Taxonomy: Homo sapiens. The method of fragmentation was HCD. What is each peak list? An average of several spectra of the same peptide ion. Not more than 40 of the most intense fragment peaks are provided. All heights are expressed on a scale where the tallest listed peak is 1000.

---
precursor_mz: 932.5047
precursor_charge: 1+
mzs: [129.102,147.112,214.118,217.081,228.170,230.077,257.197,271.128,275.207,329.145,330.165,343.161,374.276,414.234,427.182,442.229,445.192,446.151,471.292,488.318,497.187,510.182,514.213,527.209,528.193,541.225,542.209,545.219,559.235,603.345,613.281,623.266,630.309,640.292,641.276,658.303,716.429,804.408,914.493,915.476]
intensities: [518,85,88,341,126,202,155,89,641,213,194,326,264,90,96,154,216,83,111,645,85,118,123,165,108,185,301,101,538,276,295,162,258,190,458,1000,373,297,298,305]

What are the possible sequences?
SEIDNVKK
Posterior probability: 99%

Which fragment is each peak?
y1+ at 147.112; y2+ at 275.207; y3+ at 374.276; y4+ at 488.318; y5+ at 603.345; y6+ at 716.429; b2+ at 217.081; b3+ at 330.165; b4+ at 445.192; b5+ at 559.235; b6+ at 658.303; y1-H2O+ at 129.102; y2-H2O+ at 257.197; y4-NH3+ at 471.292; b4-H2O+ at 427.182; b5-H2O+ at 541.225; b5-NH3+ at 542.209; b6-H2O+ at 640.292; b6-NH3+ at 641.276; a6+ at 630.309; precursor-H2O+ at 914.493; precursor-NH3+ at 915.476; internal-NV at 214.118; internal-VK at 228.170; internal-DN at 230.077; internal-DNV at 329.145; internal-IDN at 343.161; internal-IDNV at 442.229